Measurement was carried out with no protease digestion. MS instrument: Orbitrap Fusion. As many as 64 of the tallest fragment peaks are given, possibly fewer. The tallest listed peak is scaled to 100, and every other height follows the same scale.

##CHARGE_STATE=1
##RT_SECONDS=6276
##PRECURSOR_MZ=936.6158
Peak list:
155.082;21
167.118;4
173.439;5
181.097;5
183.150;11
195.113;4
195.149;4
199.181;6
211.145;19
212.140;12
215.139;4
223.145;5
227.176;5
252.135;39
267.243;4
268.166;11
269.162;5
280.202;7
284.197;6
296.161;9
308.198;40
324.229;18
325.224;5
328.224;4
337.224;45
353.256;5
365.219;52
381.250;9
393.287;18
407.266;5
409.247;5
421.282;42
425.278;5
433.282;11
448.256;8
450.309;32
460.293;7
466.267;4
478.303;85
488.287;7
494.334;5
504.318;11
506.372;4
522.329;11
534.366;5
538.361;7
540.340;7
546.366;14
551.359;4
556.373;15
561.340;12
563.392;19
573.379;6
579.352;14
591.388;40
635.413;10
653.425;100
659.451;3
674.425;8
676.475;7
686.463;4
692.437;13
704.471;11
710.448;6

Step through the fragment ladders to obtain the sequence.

With a charge of 1+, the precursor at m/z 936.6158 amounts to 935.609 Da as a neutral molecule.

Reading the y ions from the C-terminus, with water plus a proton (19.018) as the start:
y(n) 556.373: +537.355 = an unread stretch
y(n) 653.425: +97.052 = P
y(n) 710.448: +57.023 = G
Mass difference, last y ion to MH+: 226.17 = a gap consistent with L/I + L/I

b series, N-terminal residue first, counted from a proton (1.007):
b2 227.176: +226.169 = a gap consistent with L/I + L/I
b3 284.197: +57.021 = G
b4 381.250: +97.053 = P
b5 478.303: +97.053 = P
b6 591.388: +113.085 = L/I
b7 704.471: +113.083 = L/I
What is left from the last b ion to MH+ less water: 214.13 = tentatively L/I + T, order unknown

So far the sequence reads [gap 226.169]GPPLL[gap 214.13], with masses in place of the unread parts. L is written for L/I.

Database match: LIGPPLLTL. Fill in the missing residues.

- LI: calculated 226.168, observed 226.169
- TL: calculated 214.132, observed 214.13
The whole peptide comes to 935.606 Da, against 935.609 measured.

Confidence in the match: 0.99
Assignments: 199.181 [a2]; 215.139 [y2-H2O]; 227.176 [b2]; 252.135 [internal GPP]; 268.166 [internal IGP]; 284.197 [b3]; 308.198 [internal PPL]; 324.229 [internal PLL]; 328.224 [y3-H2O]; 353.256 [a4]; 365.219 [internal IGPP]; 381.250 [b4]; 421.282 [internal PPLL]; 425.278 [internal PLLT]; 450.309 [a5]; 460.293 [b5-H2O]; 478.303 [b5]; 522.329 [internal PPLLT]; 538.361 [y5-H2O]; 556.373 [y5]; 563.392 [a6]; 573.379 [b6-H2O]; 591.388 [b6]; 635.413 [y6-H2O]; 653.425 [y6]; 676.475 [a7]; 686.463 [b7-H2O]; 692.437 [y7-H2O]; 704.471 [b7]; 710.448 [y7]